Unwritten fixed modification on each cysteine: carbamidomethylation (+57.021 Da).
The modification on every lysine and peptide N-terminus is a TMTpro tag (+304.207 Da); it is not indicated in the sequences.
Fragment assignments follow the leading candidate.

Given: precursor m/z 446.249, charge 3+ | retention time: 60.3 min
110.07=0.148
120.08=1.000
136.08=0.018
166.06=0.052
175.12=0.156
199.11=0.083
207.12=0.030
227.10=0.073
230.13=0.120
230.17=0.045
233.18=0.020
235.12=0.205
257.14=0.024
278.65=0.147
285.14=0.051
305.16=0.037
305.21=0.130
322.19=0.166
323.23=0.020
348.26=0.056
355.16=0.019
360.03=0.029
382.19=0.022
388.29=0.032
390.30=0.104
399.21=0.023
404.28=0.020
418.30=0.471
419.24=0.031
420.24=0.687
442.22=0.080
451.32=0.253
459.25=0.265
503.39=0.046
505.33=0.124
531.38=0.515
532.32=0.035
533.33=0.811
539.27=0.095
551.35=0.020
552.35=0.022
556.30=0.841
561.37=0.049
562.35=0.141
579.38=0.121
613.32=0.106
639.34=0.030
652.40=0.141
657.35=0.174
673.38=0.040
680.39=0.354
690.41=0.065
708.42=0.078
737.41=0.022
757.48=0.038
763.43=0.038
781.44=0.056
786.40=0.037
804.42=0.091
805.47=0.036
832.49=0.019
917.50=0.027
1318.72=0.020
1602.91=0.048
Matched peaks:
ion	m/z
y1 +R	175.12
y2 +F	322.19
y3 +H	459.25
y3^2	230.13
y4 +P	556.30
y4^2	278.65
y5 +T	657.35
y6 +F	804.42
y7 +L	917.50
b1 +D	420.24
b2 +L	533.33
b3 +F	680.39
b4 +T	781.44
y2-NH3	305.16
y3-NH3	442.22
y4-NH3	539.27
y5-H2O	639.34
y6-H2O	786.40
b4-H2O	763.43
a2	505.33
a3	652.40
internal-TP	199.11
internal-PH-CO	207.12
internal-PH	235.12
internal-HF-CO	257.14
internal-HF	285.14
internal-PHF	382.19
imm. H	110.07
imm. F	120.08
intact tag	305.21
Suggested sequence: DLFTPHFR (prob. 99%)
Chemical formula: C57[13C]7H94N14[15N]2O15
Share of listed intensity explained: 70%
Bond coverage: 7 of 7
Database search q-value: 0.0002
Species: Rattus norvegicus
Stretches of unproven order: none

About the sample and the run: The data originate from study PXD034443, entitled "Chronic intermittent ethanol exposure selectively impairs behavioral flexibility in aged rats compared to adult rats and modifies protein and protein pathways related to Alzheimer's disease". Origin (species): Rattus norvegicus. Sample conditions: material: hippocampus; time: young adult (8 weeks old at start); tmt mix: ethanol gavage and water gavage rats; fraction: 10. Proteolysis was carried out with trypsin. Run on Q Exactive HF.